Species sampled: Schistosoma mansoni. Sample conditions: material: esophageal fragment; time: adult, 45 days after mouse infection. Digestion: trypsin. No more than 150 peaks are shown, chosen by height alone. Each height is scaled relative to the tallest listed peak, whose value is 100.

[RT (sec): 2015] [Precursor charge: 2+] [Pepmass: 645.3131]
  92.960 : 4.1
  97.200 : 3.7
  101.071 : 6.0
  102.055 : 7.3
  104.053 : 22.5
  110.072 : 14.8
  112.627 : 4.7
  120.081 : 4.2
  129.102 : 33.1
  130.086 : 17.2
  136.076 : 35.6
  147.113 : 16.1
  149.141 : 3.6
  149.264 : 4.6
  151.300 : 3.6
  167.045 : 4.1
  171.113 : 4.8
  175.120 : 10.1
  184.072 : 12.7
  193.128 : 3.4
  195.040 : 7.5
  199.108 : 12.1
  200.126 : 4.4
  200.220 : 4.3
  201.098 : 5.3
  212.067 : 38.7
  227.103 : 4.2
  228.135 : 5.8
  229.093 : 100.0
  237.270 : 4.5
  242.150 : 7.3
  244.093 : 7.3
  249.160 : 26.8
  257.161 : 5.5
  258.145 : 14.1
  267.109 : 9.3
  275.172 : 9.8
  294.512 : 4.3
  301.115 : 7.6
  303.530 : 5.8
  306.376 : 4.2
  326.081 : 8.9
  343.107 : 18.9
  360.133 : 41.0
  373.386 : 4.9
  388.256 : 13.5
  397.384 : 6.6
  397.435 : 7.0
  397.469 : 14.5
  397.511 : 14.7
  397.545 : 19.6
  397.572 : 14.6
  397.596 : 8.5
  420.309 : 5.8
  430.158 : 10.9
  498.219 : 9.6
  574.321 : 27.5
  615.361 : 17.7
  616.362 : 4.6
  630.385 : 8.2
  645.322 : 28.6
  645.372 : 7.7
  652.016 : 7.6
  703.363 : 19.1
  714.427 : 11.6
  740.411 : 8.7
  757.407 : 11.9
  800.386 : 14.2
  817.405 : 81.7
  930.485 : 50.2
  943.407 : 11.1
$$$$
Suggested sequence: NNMINEGELQK - 99%
Modified residues: none | Chemical formula: C52H88N16O20S | Intensity explained: 57% | Cleavages seen: 8 of 10 | From protein: Vesicle docking protein P115, putative (A0A3Q0KST3) | Position in protein: 727-737 | Species: Schistosoma mansoni | Observed mass: 1288.612 Da | Order taken from the database: G7-E8
Peak annotations: 101.07 [Imm-Q], 102.06 [Imm-E], 104.05 [Imm-M], 129.10 [y1-H2O], 130.09 [y1-NH3], 147.11 [y1], 201.10 [a2], 212.07 [b2-NH3], 228.14 [IN internal], 229.09 [b2], 242.15 [LQ internal], 244.09 [NE internal], 257.16 [y2-H2O], 258.15 [y2-NH3], 275.17 [y2], 301.12 [NEG internal], 343.11 [b3-NH3], 360.13 [b3], 388.26 [y3], 430.16 [NEGE internal], 574.32 [y5], 703.36 [y6], 800.39 [y7-NH3], 817.41 [y7], 930.49 [y8]